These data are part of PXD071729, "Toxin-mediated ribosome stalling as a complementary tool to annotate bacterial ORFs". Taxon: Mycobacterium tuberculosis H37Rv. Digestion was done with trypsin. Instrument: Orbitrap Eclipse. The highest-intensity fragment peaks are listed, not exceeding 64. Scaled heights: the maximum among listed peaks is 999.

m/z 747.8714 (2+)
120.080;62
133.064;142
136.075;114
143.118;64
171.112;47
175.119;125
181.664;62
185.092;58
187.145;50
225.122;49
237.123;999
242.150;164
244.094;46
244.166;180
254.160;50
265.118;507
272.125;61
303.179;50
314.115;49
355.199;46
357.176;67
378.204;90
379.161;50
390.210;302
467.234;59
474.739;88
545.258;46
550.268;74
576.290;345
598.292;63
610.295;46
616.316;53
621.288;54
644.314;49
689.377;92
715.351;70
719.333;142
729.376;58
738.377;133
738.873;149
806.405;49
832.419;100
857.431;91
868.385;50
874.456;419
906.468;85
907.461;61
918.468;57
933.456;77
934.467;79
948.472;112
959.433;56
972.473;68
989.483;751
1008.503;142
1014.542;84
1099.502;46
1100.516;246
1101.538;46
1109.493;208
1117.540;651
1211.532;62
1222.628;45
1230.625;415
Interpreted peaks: 175.119 [y1], 303.179 [y2], 390.210 [y3], 576.290 [y4], 689.377 [y5], 874.456 [y7], 989.483 [y8], 1117.540 [y9], 1230.625 [y10], 265.118 [b2], 378.204 [b3], 621.288 [b5], 729.376 [y6-NH3], 857.431 [y7-NH3], 1100.516 [y9-NH3], 550.268 [y9-H2O^2], 237.123 [a2], 738.873 [parent-H2O^2], 143.118 [int(GL-CO)], 171.112 [int(GL)], 242.150 [int(LQ)], 244.094 [int(QD)], 357.176 [int(LQD)], 136.075 [Imm-Y]
Top hit: TYLQDQGLWSQR
How sure: 0.99
Monoisotopic mass: 1493.7263 Da; Precursor mass error: +1.3 ppm; Intensity explained: 66%; Backbone bonds with an ion: 9 of 11; Protein: 3-methyl-2-oxobutanoate dehydrogenase subunit alpha (bkdA, P9WIS3); Location: 298-309; Taxon: Mycobacterium tuberculosis; Neutral mass: 1493.728 Da; Residues whose order the peaks leave open: T1-Y2, Q6-G7